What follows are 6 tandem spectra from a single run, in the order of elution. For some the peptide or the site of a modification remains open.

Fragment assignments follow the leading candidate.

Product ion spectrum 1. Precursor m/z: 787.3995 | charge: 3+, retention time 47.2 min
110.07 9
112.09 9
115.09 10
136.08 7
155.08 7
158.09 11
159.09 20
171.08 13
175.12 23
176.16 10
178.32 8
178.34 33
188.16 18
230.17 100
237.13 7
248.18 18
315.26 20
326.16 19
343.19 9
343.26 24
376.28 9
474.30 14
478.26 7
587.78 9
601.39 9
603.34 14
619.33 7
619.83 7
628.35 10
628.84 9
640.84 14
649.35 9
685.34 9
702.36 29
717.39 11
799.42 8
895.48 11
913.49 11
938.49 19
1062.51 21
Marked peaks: 175.12 y1 | 702.36 y7 | 478.26 y9^2 | 649.35 y11^2 | 343.26 b1 | 474.30 b2 | 603.34 b3 | 717.39 b4 | 1062.51 b7 | 158.09 y1-17 | 685.34 y7-17 | 938.49 y9-17 | 640.84 y11-17^2 | 315.26 a1 | 155.08 PG internal | 343.19 WR internal | 112.09 immonium R-17 | 159.09 immonium W | 230.17 cleaved tag
Putative peptide: (+229.16)-LMENTEDWRPRPGTGQSR via the M+1 peak
Estimated probability: 90%

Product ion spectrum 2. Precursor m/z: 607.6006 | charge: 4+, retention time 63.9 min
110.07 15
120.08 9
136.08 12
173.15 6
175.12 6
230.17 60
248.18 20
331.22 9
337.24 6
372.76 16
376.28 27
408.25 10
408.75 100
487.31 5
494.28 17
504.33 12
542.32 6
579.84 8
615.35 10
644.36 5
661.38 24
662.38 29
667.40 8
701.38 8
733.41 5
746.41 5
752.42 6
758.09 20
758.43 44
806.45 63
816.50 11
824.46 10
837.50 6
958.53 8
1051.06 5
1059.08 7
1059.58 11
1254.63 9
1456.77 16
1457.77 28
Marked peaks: 376.28 y1 | 504.33 y2 | 667.40 y3 | 837.50 y5 | 644.36 y9^2 | 701.38 y10^2 | 806.45 y12^2 | 816.50 b3 | 408.75 b3^2 | 746.41 b9^2 | 824.46 b11^2 | 487.31 y2-17 | 136.08 immonium Y | 230.17 cleaved tag
Putative peptide: (+229.16)-NK(+229.16)DPLNETVVGLYQK(+229.16), carrying a sodium ion in place of a proton (+21.982 Da) at an undetermined site
Estimated probability: 90%

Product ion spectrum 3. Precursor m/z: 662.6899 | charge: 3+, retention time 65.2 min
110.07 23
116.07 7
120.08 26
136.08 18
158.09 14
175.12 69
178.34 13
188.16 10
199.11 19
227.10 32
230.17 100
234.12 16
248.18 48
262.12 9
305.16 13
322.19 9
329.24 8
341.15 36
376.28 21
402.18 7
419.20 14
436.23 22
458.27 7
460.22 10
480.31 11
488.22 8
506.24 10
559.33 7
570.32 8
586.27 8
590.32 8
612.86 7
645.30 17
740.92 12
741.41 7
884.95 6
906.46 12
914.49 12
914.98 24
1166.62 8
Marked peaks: 175.12 y1 | 506.24 y4 | 329.24 b1 | 570.32 b6^2 | 740.92 b9^2 | 906.46 b12^2 | 158.09 y1-17 | 230.17 cleaved tag
Putative peptide: (+229.16)-VK(+229.16)EGMNIVEAMER and a sodium ion in place of a proton (+21.982 Da), position not fixed by the fragments
Estimated probability: 40%

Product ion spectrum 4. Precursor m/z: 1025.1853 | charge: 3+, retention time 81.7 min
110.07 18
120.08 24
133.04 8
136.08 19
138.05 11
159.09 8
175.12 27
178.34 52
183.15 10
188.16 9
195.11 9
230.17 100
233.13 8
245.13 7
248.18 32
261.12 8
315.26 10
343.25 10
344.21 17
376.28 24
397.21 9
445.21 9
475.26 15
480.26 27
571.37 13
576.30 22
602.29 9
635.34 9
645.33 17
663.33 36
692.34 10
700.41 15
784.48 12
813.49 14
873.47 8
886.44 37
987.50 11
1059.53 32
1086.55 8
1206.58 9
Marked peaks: 175.12 y1 | 480.26 y4 | 692.34 y6 | 886.44 y8 | 987.50 y9 | 1086.55 y10 | 344.21 b1 | 475.26 b2 | 576.30 b3 | 663.33 b4 | 873.47 b6 | 1059.53 b8 | 245.13 y2-17 | 645.33 b4-18 | 635.34 a4 | 195.11 PP internal | 233.13 PY-28 internal | 261.12 PY internal | 397.21 PIAD internal | 120.08 immonium F | 136.08 immonium Y | 230.17 cleaved tag
Putative peptide: (+229.16)-NMTSPIADFPAPPPYSAVTPPPDAFSR via the M+1 peak
Estimated probability: 99%

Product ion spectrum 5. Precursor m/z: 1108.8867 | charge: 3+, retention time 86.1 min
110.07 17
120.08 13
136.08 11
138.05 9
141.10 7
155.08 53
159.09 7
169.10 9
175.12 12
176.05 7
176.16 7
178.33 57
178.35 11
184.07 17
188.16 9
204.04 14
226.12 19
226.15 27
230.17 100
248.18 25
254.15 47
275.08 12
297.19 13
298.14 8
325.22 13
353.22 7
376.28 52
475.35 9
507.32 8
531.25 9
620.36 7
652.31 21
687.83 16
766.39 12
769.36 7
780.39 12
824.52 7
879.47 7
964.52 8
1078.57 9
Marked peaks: 376.28 y1 | 507.32 y2 | 1078.57 y7 | 620.36 b4 | 780.39 b5 | 531.25 b8^2 | 652.31 b11^2 | 687.83 b12^2 | 769.36 b13^2 | 110.07 immonium H | 120.08 immonium F | 136.08 immonium Y | 230.17 cleaved tag
Putative peptide: (+229.16)-GYGLC(+57.02)HGSAGNAYAFLTLYNLTQDMK(+229.16) via the M+1 peak
Estimated probability: 45%
Other possibilities: (+229.16)-GYGLC(+57.02)HGSAGNAYAFLTLYN(+0.98)LTQDMK(+229.16) (confidence 30%); (+229.16)-GYGLC(+57.02)HGSAGNAYAFLTLYNLTQ(+0.98)DMK(+229.16) (confidence 10%)

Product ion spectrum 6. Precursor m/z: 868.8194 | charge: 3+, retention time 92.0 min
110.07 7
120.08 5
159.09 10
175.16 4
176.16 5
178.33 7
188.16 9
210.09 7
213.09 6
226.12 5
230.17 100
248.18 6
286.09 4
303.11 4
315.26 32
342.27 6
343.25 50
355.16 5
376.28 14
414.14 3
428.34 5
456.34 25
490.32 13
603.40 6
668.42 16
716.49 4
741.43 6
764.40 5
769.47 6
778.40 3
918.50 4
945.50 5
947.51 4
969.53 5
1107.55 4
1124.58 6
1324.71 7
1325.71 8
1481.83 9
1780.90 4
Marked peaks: 376.28 y1 | 490.32 y2 | 603.40 y3 | 716.49 y4 | 1481.83 y10 | 741.43 y10^2 | 918.50 y13^2 | 343.25 b1 | 456.34 b2 | 668.42 b4 | 769.47 b5 | 315.26 a1 | 428.34 a2 | 213.09 PD internal | 226.12 PQ internal | 355.16 PQE internal | 120.08 immonium F | 159.09 immonium W | 230.17 cleaved tag
Putative peptide: (+229.16)-ILPDTPQEPFALWEILNK(+229.16) with a sodium ion in place of a proton (+21.982 Da); the site is not settled
Estimated probability: 90%

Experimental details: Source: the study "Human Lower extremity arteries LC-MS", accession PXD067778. Species sampled: Homo sapiens. Sample details: material: lower extremity artery. Cleavage enzyme: trypsin. Spectra from TripleTOF 5600, fragmentation method HCD.